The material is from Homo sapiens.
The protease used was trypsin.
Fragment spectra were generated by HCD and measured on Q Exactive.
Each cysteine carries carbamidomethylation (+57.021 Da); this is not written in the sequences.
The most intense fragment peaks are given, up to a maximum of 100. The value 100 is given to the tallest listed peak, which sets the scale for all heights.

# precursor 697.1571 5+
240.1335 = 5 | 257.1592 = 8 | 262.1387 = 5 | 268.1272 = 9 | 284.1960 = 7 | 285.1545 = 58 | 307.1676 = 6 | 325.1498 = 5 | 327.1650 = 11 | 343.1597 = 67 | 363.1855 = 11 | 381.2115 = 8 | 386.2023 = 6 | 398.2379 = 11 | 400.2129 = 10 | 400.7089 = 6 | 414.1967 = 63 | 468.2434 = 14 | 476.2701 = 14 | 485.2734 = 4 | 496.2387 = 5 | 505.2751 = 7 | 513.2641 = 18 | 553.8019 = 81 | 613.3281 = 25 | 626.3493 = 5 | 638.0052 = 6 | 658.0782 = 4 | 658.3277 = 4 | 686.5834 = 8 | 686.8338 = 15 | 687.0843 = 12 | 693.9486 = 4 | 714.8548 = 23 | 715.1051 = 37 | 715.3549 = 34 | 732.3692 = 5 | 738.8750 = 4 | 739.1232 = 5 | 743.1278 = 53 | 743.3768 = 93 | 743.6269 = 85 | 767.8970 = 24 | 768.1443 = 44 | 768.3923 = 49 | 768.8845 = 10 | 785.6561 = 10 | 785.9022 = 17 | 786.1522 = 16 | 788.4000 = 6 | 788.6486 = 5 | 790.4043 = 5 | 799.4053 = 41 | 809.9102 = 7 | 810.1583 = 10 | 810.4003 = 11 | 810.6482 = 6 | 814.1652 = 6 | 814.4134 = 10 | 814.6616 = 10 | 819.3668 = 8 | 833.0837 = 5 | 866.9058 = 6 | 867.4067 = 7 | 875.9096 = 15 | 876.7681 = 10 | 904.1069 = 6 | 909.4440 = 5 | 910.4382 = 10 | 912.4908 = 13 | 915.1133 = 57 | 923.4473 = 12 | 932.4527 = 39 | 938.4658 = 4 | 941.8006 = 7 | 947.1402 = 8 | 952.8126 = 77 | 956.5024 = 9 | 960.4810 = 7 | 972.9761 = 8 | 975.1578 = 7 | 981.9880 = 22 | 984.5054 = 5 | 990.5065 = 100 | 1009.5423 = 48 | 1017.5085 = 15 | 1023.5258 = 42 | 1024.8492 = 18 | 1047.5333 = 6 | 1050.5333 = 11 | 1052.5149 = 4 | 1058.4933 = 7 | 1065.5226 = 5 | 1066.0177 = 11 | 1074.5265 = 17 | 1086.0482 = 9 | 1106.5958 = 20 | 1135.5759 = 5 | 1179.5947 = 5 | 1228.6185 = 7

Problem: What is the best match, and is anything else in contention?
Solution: DINAVLIDMERQGDVYRQGTTPPIWHLTDK (confidence 0.99)

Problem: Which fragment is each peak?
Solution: [(262.1387, "y2"), (363.1855, "y3"), (476.2701, "y4"), (613.3281, "y5"), (307.1676, "y5^2+"), (799.4053, "y6"), (912.4908, "y7"), (1009.5423, "y8"), (505.2751, "y8^2+"), (1106.5958, "y9"), (553.8019, "y9^2+"), (956.5024, "y16^2+"), (638.0052, "y16^3+"), (833.0837, "y21^3+"), (876.7681, "y22^3+"), (915.1133, "y23^3+"), (952.8126, "y24^3+"), (990.5065, "y25^3+"), (1023.5258, "y26^3+"), (343.1597, "b3"), (414.1967, "b4"), (513.2641, "b5"), (626.3493, "b6"), (738.8750, "y13-NH3^2+"), (325.1498, "b3-H2O"), (496.2387, "b5-NH3"), (386.2023, "a4"), (485.2734, "a5"), (284.1960, "internal AVL"), (285.1545, "internal NAV"), (398.2379, "internal INAV")]